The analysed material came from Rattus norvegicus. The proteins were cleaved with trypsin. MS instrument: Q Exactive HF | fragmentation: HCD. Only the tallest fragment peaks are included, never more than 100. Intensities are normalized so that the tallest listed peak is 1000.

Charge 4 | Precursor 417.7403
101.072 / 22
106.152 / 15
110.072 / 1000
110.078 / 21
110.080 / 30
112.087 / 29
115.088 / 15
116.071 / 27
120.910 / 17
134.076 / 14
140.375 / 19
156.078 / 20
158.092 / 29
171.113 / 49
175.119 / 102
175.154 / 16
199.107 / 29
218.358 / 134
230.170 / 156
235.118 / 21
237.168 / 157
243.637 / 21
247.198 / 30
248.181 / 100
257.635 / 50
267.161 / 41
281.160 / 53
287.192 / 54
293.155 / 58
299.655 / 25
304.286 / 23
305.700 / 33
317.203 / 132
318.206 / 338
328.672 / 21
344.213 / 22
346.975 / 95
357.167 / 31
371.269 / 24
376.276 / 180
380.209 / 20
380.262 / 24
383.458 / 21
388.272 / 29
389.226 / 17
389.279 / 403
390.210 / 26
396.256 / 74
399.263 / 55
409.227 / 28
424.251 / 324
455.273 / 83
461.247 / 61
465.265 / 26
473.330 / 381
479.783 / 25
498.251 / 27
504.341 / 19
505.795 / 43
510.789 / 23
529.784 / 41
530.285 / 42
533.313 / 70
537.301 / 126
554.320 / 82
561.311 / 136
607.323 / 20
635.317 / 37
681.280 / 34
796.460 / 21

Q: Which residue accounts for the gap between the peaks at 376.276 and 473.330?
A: The step is 97.054; proline (P) has residue mass 97.053 and matches it.

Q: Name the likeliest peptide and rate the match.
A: [+229.1629]-GHHPTLGEHPK[+229.1629]
Estimated probability: 99%

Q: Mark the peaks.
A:
mz,ion
376.276,y1 +K[+229.1629]
473.330,y2 +P
237.168,y2^2+
305.700,y3^2+ +H
796.460,y5 +GE
455.273,y6^2+ +L
505.795,y7^2+ +T
554.320,y8^2+ +P
287.192,b1 +[+229.1629]-G
424.251,b2 +H
561.311,b3 +H
281.160,b3^2+
380.209,b5^2+ +PT
465.265,b7^2+ +LG
529.784,b8^2+ +E
396.256,a2
533.313,a3
171.113,internal LG
199.107,internal PT
235.118,internal HP
635.317,internal PTLGEH
110.072,immonium H
230.170,tag ion
530.285,b8^2+ iso1